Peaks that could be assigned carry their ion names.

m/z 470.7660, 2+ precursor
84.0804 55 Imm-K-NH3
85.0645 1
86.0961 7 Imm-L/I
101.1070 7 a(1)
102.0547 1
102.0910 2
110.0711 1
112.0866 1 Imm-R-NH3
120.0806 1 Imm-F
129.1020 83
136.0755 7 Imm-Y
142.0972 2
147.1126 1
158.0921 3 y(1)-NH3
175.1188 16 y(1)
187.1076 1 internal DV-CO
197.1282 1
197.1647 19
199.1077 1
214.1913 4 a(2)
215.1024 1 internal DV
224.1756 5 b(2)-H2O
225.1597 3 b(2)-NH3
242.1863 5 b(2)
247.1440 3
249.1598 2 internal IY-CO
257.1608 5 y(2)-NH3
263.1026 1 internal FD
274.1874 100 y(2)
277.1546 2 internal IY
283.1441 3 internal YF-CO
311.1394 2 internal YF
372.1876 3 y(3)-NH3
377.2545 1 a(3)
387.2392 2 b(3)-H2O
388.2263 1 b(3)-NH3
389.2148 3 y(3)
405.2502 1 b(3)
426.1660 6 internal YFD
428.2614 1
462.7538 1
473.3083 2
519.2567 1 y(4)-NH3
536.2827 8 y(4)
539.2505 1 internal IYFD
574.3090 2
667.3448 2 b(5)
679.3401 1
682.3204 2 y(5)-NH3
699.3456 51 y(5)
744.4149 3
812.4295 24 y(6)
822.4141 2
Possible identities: {"KIYFDVR": "99%"}
Elemental formula: C45H69N11O11
Calculated monoisotopic mass: 939.5178 Da
Share of listed intensity explained: 73%
Cleavages seen: 6 of 6
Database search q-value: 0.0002
Measured neutral mass: 939.517 Da
Residues the ladder does not order: none

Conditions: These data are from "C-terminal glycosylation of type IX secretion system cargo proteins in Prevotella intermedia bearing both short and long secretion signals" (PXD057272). The sample is from Prevotella intermedia ATCC 25611 = DSM 20706. Sample conditions: strain: ATCC 25611; medium: brain-heart infusion and tryptic soy broth with hemin, vitamin K and cysteine; time: 24 h growth. Proteins were cut into peptides with trypsin. These spectra were measured on Orbitrap Fusion Lumos.